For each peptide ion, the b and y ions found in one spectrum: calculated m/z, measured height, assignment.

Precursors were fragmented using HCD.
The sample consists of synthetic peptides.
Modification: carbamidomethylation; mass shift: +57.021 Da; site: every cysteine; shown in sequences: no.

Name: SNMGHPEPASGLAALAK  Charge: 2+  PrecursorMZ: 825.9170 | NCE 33
147.113 30 y1
202.082 10 b2
218.150 29 y2
331.234 15 y3
333.123 2 b3
390.144 3 b4
402.271 13 y4
449.771 2 y10++
473.308 10 y5
527.203 56 b5
533.225 12 b11++
562.819 2 y12++
586.392 3 y6
589.767 23 b12++
624.256 3 b6
625.285 26 b13++
631.349 5 y13++
643.414 5 y7
659.859 2 y14++
660.804 7 b14++
717.346 2 b15++
725.380 3 y15++
730.446 7 y8
753.298 17 b7
782.401 2 y16++
898.536 41 y10
921.388 8 b9
1008.420 4 b10
1027.578 5 y11
1065.442 30 b11
1124.631 100 y12
1178.526 15 b12
1249.563 14 b13
1261.690 3 y13
1318.711 3 y14
1320.600 34 b14
1433.684 12 b15
1504.721 6 b16

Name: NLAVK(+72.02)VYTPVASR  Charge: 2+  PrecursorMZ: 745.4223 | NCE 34
175.119 18 y1
228.134 36 b2
299.171 25 b3
333.188 9 y3
397.214 26 y7++
398.240 5 b4
446.748 8 y8++
529.309 13 y5
598.356 4 b5
630.357 9 y6
793.420 32 y7
892.489 100 y8
1092.605 29 y9
1191.673 14 y10
1262.710 13 y11

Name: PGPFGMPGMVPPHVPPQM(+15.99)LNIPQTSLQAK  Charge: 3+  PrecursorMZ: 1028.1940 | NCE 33
147.113 30 y1
155.081 17 b2
346.208 22 y3
456.224 28 b5
587.265 49 b6
841.451 79 y15++
872.379 24 b9
872.484 100 y8
971.448 77 b10
1302.612 38 b13
1401.681 30 b14

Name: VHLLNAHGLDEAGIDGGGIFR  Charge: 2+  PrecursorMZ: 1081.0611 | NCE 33
175.119 24 y1
237.135 76 b2
322.187 7 y2
350.219 88 b3
463.303 15 b4
492.293 5 y4
549.314 13 y5
577.346 14 b5
606.336 100 y6
648.383 25 b6
721.363 14 y7
757.373 9 y15++
785.442 11 b7
849.913 5 y17++
891.468 15 y9
906.455 8 y18++
962.505 18 y10
962.997 16 y19++
1031.527 13 y20++
1070.574 6 b10
1091.548 41 y11
1206.575 24 y12
1319.659 11 y13
1376.680 68 y14
1513.739 50 y15
1555.786 9 b15
1584.776 23 y16
1698.819 29 y17
1811.903 7 y18

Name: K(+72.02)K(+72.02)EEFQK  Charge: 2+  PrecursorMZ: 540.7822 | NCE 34
147.113 74 y1
275.171 26 y2
330.166 19 b4++
401.239 67 b2
422.240 39 y3
440.724 3 y6++
530.282 50 b3
551.282 26 y4
659.325 58 b4
680.325 100 y5
806.393 18 b5
880.441 74 y6
934.452 5 b6

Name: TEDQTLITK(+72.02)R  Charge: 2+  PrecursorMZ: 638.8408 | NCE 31
175.119 55 y1
231.098 66 b2
346.124 47 b3
351.729 3 y5++
375.235 9 y2
402.253 11 y6++
474.183 10 b4
476.283 100 y3
575.231 15 b5
588.317 9 y9++
589.367 85 y4
688.315 6 b6
702.451 82 y5
803.499 96 y6
931.557 35 y7
1046.584 86 y8
1175.627 3 y9

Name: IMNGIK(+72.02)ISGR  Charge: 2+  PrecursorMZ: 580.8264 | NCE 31
175.119 50 y1
232.140 8 y2
245.132 31 b2
316.690 9 y5++
319.172 22 y3
359.175 4 b3
373.232 7 y6++
401.743 2 y7++
416.196 8 b4
432.257 25 y4
458.764 5 y8++
524.284 4 y9++
632.373 63 y5
729.396 8 b6
745.457 11 y6
802.478 37 y7
842.480 3 b7
916.521 100 y8
929.512 1 b8
986.534 1 b9
1047.562 19 y9

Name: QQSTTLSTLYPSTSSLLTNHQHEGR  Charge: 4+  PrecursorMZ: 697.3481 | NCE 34
175.119 11 y1
232.140 13 y2
257.124 4 b2
361.183 7 y3
489.729 2 y8++
498.242 12 y4
546.252 5 b5
555.276 24 y15+++
609.631 3 y16+++
626.300 9 y5
646.329 5 y11++
647.326 3 y17+++
659.336 4 b6
689.845 14 y12++
740.369 18 y13++
763.359 11 y6
783.885 28 y14++
832.411 100 y15++
847.416 6 b8
877.402 13 y7
913.943 24 y16++
960.500 2 b9
978.450 28 y8
1091.534 18 y9
1204.618 8 y10
1291.650 7 y11
1378.682 5 y12
1566.762 2 y14